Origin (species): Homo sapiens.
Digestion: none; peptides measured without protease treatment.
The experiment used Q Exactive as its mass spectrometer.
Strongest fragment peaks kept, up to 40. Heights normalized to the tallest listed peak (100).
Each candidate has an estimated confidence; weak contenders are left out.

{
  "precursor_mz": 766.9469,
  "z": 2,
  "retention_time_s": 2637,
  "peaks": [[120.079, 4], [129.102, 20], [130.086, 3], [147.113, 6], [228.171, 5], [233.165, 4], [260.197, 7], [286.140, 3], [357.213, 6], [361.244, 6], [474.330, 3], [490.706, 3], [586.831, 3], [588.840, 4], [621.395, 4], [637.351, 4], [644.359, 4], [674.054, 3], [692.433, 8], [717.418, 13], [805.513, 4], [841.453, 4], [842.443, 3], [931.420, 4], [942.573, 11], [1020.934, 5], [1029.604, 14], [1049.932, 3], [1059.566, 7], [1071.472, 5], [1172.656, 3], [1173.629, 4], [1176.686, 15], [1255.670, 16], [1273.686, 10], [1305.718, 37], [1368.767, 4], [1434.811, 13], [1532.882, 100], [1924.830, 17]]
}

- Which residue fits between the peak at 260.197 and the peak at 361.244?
  The residue matching the gap of 101.047 is threonine (T), residue mass 101.048.

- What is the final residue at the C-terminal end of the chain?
  Residue: lysine (K).

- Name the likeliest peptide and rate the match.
  VKEFSHIAFLTIK (99%)

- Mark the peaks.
  - y1 +K, 147.11
- y2 +I, 260.20
- y3 +T, 361.24
- y4 +L, 474.33
- y5 +F, 621.40
- y6 +A, 692.43
- y7 +I, 805.51
- y8 +H, 942.57
- y9 +S, 1029.60
- y10 +F, 1176.69
- y10++, 588.84
- y11 +E, 1305.72
- y12++ +K, 717.42
- b2 +VK, 228.17
- b3 +E, 357.21
- b7, 841.45
- b9 +AF, 1059.57
- b10 +L, 1172.66
- b10++, 586.83
- b11 +T, 1273.69
- b11++, 637.35
- y1-H2O, 129.10
- y1-NH3, 130.09
- y11-H2O++, 644.36
- b11-H2O, 1255.67
- b12-H2O, 1368.77
- p, 1532.88
- immonium F, 120.08